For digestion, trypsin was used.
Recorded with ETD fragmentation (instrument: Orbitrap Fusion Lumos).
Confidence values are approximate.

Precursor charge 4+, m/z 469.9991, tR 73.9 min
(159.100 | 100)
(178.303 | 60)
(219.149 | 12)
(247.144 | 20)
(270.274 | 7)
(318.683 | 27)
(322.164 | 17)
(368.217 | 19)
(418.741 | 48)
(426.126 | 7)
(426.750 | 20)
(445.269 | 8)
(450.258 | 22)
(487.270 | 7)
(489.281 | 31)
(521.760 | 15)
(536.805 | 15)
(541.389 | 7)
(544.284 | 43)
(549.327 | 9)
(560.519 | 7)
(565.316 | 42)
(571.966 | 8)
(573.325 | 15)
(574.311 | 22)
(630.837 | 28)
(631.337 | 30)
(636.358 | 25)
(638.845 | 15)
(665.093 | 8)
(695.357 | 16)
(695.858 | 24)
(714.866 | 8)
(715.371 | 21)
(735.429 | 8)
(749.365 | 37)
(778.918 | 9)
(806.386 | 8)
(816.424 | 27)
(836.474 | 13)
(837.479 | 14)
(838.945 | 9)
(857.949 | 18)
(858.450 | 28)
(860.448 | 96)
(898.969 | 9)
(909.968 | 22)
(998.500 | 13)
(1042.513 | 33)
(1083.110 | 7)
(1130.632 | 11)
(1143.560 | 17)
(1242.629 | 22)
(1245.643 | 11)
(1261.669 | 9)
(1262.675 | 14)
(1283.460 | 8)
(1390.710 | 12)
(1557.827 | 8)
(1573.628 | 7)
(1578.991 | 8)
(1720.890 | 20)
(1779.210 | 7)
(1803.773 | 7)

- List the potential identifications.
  {"FVPQEMGVHTVSVKYR": "99%"}

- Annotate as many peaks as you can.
  159.10 [z1], 322.16 [z2], 450.26 [z3], 549.33 [z4], 636.36 [z5], 318.68 [z5²⁺], 735.43 [z6], 368.22 [z6²⁺], 836.47 [z7], 418.74 [z7²⁺], 487.27 [z8²⁺], 536.81 [z9²⁺], 565.32 [z10²⁺], 630.84 [z11²⁺], 695.36 [z12²⁺], 571.97 [z15³⁺], 489.28 [c4], 749.37 [c6], 806.39 [c7], 1042.51 [c9], 521.76 [c9²⁺], 1143.56 [c10], 1242.63 [c11], 714.87 [c13²⁺], 778.92 [c14²⁺], 860.45 [c15²⁺], 837.48 [z7+H], 1130.63 [z10+H], 1261.67 [z11+H], 1390.71 [z12+H], 631.34 [z11²⁺ iso1], 695.86 [z12²⁺ iso1], 1262.68 [z11+H iso1]

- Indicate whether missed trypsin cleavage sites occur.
  The missed-cleavage count is 1, with no cut after K14.

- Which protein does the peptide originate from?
  Filamin-B (FLNB, O75369), residues 2157 to 2172.

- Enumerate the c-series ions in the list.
  c4, c6, c7, c9, c10, c11, c13, c14 and c15.